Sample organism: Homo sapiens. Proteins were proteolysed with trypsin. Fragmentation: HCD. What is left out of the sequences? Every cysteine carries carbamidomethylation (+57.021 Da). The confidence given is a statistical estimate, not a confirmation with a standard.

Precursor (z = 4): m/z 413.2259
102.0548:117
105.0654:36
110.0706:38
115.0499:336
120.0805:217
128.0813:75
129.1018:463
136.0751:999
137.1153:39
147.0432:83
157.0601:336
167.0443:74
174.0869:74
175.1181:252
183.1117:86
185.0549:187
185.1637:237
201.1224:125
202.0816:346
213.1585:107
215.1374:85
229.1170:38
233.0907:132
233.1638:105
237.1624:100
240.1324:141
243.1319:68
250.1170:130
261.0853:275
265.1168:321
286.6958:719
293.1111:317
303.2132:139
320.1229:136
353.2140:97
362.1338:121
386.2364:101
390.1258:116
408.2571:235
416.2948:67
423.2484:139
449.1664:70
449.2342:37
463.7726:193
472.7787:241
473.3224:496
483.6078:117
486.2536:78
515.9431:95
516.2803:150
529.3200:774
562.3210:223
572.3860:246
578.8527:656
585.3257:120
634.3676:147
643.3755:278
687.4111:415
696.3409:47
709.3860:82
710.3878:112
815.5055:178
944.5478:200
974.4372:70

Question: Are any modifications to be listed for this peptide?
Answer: No reportable modification.

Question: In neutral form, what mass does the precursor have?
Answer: By the relation M = (m/z − 1.00728) × 4, M is 1648.874 Da.

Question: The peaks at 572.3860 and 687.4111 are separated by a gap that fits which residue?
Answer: The spacing of 115.0251 matches aspartate (D), whose residue mass is 115.0269.

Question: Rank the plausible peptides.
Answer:
1) SNYEVLEKDVGLKR (0.99)

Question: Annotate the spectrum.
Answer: y1 175.1181, y2 303.2132, y3 416.2948, y4 473.3224, y4++ 237.1624, y5 572.3860, y5++ 286.6958, y6 687.4111, y7 815.5055, y7++ 408.2571, y8 944.5478, y8++ 472.7787, y9++ 529.3200, y9+++ 353.2140, y10++ 578.8527, y10+++ 386.2364, y11++ 643.3755, y12+++ 483.6078, b2 202.0816, y8-H2O++ 463.7726, y11-H2O++ 634.3676, b2-NH3 185.0549, a2 174.0869, int(VL-CO) 185.1637, int(EV-CO) 201.1224, int(VL) 213.1585, int(LE-CO) 215.1374, int(EV) 229.1170, int(LE) 243.1319, int(YE-CO) 265.1168, int(YE) 293.1111, int(LEKD) 486.2536, E immonium 102.0548, Y immonium 136.0751

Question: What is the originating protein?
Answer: Focal adhesion kinase 1 (PTK2, Q05397), residues 192 to 205.